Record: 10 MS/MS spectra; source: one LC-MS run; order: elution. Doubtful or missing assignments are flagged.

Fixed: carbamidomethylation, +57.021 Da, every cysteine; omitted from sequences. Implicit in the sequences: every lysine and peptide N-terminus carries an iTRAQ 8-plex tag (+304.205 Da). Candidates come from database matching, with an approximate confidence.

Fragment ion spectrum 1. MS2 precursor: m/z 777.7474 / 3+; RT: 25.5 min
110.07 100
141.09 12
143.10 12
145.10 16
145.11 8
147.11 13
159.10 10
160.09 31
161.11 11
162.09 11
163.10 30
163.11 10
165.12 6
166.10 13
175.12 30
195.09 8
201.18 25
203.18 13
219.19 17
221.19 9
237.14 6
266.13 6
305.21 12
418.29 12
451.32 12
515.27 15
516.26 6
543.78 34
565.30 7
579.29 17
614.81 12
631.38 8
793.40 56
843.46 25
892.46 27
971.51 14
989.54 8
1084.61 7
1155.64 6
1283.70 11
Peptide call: SNTADVHGAALGATEIELTR isolated at M+1 [90%]
Chemical formula: C91[13C]7H164N29[15N]O35
Calculated monoisotopic mass: 2329.2181 Da
Protein's organism: Microcystis aeruginosa
Precursor neutral mass: 2330.220 Da (M+1 peak)
Peak annotations: H immonium 110.07, y1 175.12, int HG 195.09, int VH 237.14, int HGA 266.13, b7 2+ 515.27, b8 2+ 543.78, b9 2+ 579.29, b10 2+ 614.81, y5 631.38, b5 793.40, y7-H2O 843.46, b6 892.46, y9-H2O 971.51, y11-H2O 1155.64, y13-H2O 1283.70

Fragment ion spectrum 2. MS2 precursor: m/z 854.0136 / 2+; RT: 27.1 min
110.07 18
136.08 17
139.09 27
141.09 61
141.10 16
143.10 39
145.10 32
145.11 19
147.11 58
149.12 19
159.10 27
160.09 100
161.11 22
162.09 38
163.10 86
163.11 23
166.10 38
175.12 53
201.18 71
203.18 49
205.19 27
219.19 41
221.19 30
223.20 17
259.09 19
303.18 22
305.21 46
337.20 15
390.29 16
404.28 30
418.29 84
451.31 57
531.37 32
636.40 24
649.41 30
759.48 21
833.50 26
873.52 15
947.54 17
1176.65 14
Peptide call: LILDNPSPTK isolated at M+1 [99%]
Chemical formula: C63[13C]14H132N18[15N]2O22
Calculated monoisotopic mass: 1705.0235 Da
Protein's organism: Microcystis aeruginosa
Precursor neutral mass: 1706.013 Da (M+1 peak)
Peak annotations: tag ion 305.21, a1 390.29, b1 418.29, y1 451.31, b2 531.37, y3 649.41, b4 759.48, y5 833.50, b5 873.52, y6 947.54

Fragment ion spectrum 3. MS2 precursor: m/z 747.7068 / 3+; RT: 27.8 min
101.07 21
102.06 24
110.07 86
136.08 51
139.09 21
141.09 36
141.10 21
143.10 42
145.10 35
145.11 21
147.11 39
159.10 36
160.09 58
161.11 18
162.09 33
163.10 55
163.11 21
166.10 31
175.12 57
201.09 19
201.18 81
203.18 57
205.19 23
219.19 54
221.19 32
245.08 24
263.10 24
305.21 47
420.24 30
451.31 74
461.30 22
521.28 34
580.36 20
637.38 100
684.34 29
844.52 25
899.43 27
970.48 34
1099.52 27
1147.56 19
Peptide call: SEYSQAEFDEIGEK isolated at M+1 [99%]
Chemical formula: C84[13C]14H150N22[15N]2O35
Calculated monoisotopic mass: 2239.1106 Da
Protein's organism: Microcystis aeruginosa
Precursor neutral mass: 2240.099 Da (M+1 peak)
Peak annotations: Q immonium 101.07, E immonium 102.06, Y immonium 136.08, tag ion 305.21, y1 451.31, b2 521.28, y2 580.36, y3 637.38, b3 684.34, b5 899.43, b6 970.48, b7 1099.52

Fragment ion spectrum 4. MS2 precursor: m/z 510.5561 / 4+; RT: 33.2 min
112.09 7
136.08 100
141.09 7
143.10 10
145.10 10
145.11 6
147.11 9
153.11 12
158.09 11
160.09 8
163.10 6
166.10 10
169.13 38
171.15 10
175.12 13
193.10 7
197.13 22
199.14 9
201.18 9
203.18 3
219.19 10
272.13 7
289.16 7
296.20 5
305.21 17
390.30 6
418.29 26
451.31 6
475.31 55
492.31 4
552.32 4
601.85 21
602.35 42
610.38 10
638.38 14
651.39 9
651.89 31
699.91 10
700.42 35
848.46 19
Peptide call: IGYPVVVRPSYVLGGR isolated at M+3 [99%]
Chemical formula: C88[13C]7H154N25[15N]O23
Calculated monoisotopic mass: 2035.1885 Da
Protein's organism: Microcystis aeruginosa
Precursor neutral mass: 2038.195 Da (M+3 peak)
Peak annotations: R-NH3 immonium 112.09, Y immonium 136.08, y1-NH3 158.09, int PV-CO 169.13, int VV-CO 171.15, y1 175.12, int PV 197.13, int VV 199.14, y3-NH3 272.13, y3 289.16, int PVV 296.20, a1 390.30, b1 418.29, b2 475.31, y10 2+ 552.32, y11 2+ 601.85, y11 2+ 13C 602.35, a3 610.38, b3 638.38, y12 2+ 651.39, y12 2+ 13C 651.89, y13 2+ 699.91, y13 2+ 13C 700.42, y8 848.46

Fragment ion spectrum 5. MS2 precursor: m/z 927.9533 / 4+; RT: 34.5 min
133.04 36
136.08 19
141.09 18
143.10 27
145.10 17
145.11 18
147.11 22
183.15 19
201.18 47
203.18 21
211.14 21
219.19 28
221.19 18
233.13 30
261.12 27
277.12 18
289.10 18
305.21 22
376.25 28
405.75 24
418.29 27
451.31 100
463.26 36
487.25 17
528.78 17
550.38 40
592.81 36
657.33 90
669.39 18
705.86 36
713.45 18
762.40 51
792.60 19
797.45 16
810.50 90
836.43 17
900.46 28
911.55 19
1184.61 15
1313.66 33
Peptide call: INHQQMQEPLFEFSGACAGCGETPYVK isolated at M+2 [99%]
Chemical formula: C148[13C]14H248N42[15N]2O49S3
Calculated monoisotopic mass: 3705.7839 Da
Protein's organism: Microcystis aeruginosa
Precursor neutral mass: 3707.784 Da (M+2 peak)
Peak annotations: C(cam) immonium 133.04, Y immonium 136.08, int PL-CO 183.15, int PL 211.14, int PY-CO 233.13, int PY 261.12, int FE 277.12, int GAC 289.10, y4 2+ 405.75, b1 418.29, y1 451.31, b5 2+ 463.26, int EPLF 487.25, b6 2+ 528.78, y2 550.38, b7 2+ 592.81, b8 2+ 657.33, b3 669.39, b9 2+ 705.86, y3 713.45, b10 2+ 762.40, b4 797.45, y4 810.50, b12 2+ 900.46, y5 911.55, b7 1184.61, b8 1313.66

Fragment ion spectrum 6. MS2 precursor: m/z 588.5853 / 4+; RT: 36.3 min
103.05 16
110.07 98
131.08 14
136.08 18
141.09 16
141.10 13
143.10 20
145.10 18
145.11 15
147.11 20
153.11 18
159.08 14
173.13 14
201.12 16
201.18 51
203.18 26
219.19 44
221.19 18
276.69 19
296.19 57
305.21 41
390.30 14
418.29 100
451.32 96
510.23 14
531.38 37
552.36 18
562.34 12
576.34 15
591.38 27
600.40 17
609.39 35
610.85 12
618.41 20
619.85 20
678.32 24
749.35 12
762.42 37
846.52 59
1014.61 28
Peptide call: IISIDPAHSLGDAFGTK isolated at M+1 [99%]
Chemical formula: C92[13C]14H172N26[15N]2O31
Calculated monoisotopic mass: 2349.3154 Da
Protein's organism: Microcystis aeruginosa
Precursor neutral mass: 2350.312 Da (M+1 peak)
Peak annotations: H immonium 110.07, int GT-CO 131.08, int GT 159.08, int IS-CO 173.13, int IS 201.12, y2 2+ 276.69, y3-H2O 2+ 296.19, tag ion 305.21, a1 390.30, b1 418.29, y1 451.32, b2 531.38, y2 552.36, b8 2+ 576.34, y3-H2O 591.38, b3-H2O 600.40, y3 609.39, b9-H2O 2+ 610.85, b3 618.41, b9 2+ 619.85, b12 2+ 762.42, b5 846.52, b7 1014.61

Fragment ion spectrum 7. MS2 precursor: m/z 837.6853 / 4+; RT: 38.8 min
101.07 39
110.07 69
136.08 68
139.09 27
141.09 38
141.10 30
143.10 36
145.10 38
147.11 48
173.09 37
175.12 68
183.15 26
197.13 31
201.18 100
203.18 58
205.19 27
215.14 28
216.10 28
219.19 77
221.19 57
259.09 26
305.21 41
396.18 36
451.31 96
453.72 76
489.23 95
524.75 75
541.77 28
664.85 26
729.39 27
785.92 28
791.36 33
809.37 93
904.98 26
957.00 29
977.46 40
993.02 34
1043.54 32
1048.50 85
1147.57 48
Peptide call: GCETGPAAVITASQQLEAYDEELKR isolated at M+3 [70%]; else GCETGPAAVITASQ(deam)QLEAYDEELKR isolated at M+2 [10%]; else GCETGPAAVITASQQ(deam)LEAYDEELKR isolated at M+2 [10%]
Deamidation and a 13C precursor both add about 1 Da.
Precursor neutral mass: 3346.712 Da (M+3 peak)
Peak annotations, assuming the first: Q immonium 101.07, Y immonium 136.08, y1 175.12, tag ion 305.21, b5-H2O 791.36, b5 809.37, y12-NH3 2+ 904.98, y13 2+ 957.00, b7 977.46, b8 1048.50, b9 1147.57

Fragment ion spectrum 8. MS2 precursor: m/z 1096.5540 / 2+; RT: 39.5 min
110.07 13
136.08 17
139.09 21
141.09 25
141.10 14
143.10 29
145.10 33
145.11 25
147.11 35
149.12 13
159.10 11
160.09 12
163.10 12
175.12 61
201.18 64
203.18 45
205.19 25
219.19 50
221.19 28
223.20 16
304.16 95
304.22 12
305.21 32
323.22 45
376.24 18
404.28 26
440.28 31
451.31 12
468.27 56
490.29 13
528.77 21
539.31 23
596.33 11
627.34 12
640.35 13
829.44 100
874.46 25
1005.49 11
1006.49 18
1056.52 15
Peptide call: YATYAMLAGDPSILDER isolated at M+2 [99%]
Chemical formula: C90[13C]7H152N23[15N]O31S
Calculated monoisotopic mass: 2189.0981 Da
Protein's organism: Microcystis aeruginosa
Precursor neutral mass: 2191.093 Da (M+2 peak)
Peak annotations: Y immonium 136.08, y1 175.12, y2 304.16, tag ion 305.21, a1 440.28, b1 468.27, b2 539.31, y5-H2O 627.34, b3 640.35, y7 829.44, b5 874.46, b6 1005.49, b6 13C 1006.49

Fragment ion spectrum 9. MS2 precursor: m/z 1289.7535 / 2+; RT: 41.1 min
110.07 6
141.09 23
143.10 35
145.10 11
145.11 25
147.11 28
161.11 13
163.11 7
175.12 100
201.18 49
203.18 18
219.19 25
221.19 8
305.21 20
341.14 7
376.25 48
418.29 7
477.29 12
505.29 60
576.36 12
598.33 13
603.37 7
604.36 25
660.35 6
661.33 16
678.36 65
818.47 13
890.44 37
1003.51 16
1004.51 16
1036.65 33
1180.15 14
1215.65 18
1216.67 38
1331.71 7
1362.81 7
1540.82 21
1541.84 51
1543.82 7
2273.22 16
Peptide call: AEVKPLDLVIPDQFIDR isolated at M+2 [99%]
Chemical formula: C104[13C]14H194N28[15N]2O33
Calculated monoisotopic mass: 2575.4835 Da
Protein's organism: Microcystis aeruginosa
Precursor neutral mass: 2577.492 Da (M+2 peak)
Peak annotations: y1 175.12, tag ion 305.21, int PDQ 341.14, b1 376.25, a2 477.29, b2 505.29, a3 576.36, b3 604.36, y5-H2O 660.35, y5-NH3 661.33, y5 678.36, y7 890.44, y8 1003.51, y8 13C 1004.51, b4 1036.65, y10 1215.65, y13 1540.82

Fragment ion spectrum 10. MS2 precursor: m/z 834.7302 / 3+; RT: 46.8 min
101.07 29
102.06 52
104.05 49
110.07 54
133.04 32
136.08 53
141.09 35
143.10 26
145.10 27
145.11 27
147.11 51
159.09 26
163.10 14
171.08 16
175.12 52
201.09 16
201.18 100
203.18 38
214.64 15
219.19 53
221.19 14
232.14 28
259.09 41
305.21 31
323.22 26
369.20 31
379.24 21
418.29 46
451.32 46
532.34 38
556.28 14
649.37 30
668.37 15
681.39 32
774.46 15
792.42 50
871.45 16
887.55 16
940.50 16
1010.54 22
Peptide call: INMEFAEACMQAMLWHGR isolated at M+3 [90%]
Chemical formula: C101[13C]7H167N30[15N]O29S4
Calculated monoisotopic mass: 2498.1634 Da
Protein's organism: Microcystis aeruginosa
Precursor neutral mass: 2501.169 Da (M+3 peak)
Peak annotations: Q immonium 101.07, E immonium 102.06, M immonium 104.05, H immonium 110.07, C(cam) immonium 133.04, W immonium 159.09, y1 175.12, y2 232.14, y3 369.20, b1 418.29, b2 532.34, y5 668.37, b4 792.42, b6 1010.54

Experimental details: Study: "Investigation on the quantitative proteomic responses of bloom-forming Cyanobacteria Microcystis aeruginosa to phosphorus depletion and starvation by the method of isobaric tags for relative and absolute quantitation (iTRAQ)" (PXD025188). The sample originates from Microcystis aeruginosa. Sample conditions: strain: FACHB-905; material: cells; medium: BG-11 with varied phosphorus; time: 7 days; mixed conditions: phosphorus 5.4 mg/L (2 replicates), 0.054 mg/L (3 replicates), 0 mg/L (3 replicates); fraction: SCX fraction 10. Digestion protease: trypsin. Instrument: Q Exactive HF; fragmentation: HCD.